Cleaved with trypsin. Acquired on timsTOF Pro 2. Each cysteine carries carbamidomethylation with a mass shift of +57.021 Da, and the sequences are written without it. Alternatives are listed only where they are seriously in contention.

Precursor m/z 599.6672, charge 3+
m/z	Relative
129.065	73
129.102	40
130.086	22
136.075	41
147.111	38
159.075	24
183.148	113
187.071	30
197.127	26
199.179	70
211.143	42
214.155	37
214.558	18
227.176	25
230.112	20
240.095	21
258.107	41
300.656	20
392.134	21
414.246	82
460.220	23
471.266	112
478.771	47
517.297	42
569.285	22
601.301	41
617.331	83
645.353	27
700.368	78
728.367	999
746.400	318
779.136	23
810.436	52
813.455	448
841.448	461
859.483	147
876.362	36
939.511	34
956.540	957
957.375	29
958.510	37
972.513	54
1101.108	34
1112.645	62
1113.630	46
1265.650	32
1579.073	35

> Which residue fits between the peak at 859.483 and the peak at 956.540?
Between the peaks lies a gap of 97.057, matching proline (P), for which the residue mass is 97.053.

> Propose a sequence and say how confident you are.
RVASGEQLPLTQEQIK
Match probability: 0.99

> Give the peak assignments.
129.102 = y1-H2O, 130.086 = y1-NH3, 147.111 = y1, 159.075 = internal AS, 183.148 = internal LP-CO, 187.071 = internal GE, 211.143 = internal LP, 230.112 = internal TQ, 240.095 = internal EQ-H2O, 258.107 = internal EQ, 300.656 = b6^2, 414.246 = b4, 471.266 = b5, 478.771 = y8^2, 517.297 = y4, 645.353 = y5, 700.368 = a7, 728.367 = b7, 746.400 = y6, 813.455 = a8, 841.448 = b8, 859.483 = y7, 939.511 = y8-NH3, 956.540 = y8

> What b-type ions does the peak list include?
b4, b5, b6, b7 and b8.

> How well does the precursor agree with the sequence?
Computed m/z 599.6670, giving +0.3 ppm error.